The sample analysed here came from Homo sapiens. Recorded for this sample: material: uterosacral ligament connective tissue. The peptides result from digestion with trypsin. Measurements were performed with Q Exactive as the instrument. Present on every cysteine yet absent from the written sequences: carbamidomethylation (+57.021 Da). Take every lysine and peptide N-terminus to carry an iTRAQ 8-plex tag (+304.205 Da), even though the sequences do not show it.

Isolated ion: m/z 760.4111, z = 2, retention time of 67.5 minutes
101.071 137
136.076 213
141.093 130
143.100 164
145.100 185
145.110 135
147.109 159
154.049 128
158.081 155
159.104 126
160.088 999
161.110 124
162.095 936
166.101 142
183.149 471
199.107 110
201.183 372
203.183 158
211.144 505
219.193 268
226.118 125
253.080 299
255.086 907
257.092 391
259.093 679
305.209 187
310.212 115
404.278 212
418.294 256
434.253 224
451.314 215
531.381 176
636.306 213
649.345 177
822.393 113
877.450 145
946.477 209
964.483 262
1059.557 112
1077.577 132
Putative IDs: {"ETNLDSLPLVD": "75%"}
Labelled peaks:
305.209  tag ion
434.253  b1
649.345  b3
877.450  b5
946.477  b6-H2O
964.483  b6
1059.557  b7-H2O
1077.577  b7